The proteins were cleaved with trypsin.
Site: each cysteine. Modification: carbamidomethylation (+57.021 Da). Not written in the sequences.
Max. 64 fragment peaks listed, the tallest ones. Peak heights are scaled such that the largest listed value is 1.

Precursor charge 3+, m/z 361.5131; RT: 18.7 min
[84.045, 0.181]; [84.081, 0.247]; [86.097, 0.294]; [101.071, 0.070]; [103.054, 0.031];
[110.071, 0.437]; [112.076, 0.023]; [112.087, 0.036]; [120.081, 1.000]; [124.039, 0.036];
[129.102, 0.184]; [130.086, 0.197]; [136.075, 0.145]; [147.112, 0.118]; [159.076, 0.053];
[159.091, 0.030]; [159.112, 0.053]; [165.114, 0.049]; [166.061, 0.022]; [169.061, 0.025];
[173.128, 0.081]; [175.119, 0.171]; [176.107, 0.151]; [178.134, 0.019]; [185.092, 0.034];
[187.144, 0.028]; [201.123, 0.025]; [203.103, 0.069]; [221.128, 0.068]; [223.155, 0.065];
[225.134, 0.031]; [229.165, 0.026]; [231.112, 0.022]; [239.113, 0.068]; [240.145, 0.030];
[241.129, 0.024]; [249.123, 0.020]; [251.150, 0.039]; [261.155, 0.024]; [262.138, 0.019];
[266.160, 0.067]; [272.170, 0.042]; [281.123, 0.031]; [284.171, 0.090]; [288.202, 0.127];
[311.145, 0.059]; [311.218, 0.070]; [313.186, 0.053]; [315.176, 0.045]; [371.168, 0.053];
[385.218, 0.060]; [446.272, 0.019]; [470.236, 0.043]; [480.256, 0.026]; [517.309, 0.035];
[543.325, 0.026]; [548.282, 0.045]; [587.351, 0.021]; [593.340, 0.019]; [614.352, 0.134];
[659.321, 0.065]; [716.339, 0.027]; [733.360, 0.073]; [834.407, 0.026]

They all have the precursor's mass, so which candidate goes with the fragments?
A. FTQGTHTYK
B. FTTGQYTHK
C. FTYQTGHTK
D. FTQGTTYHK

FTTGQYTHK, listed as B.

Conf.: 99%
Annotation: imm. Q-NH3 at 84.045 | imm. K-NH3 at 84.081 | imm. Q at 101.071 | imm. H at 110.071 | imm. F at 120.081 | y1-H2O at 129.102 | y1-NH3 at 130.086 | imm. Y at 136.075 | y1 at 147.112 | int TG at 159.076 | int TT-H2O at 185.092 | int TT at 203.103 | a2 at 221.128 | b2-H2O at 231.112 | int TH at 239.113 | b2 at 249.123 | y2-H2O at 266.160 | y2 at 284.171 | y3 at 385.218 | y4 at 548.282 | y6-NH3 at 716.339 | y6 at 733.360 | y7 at 834.407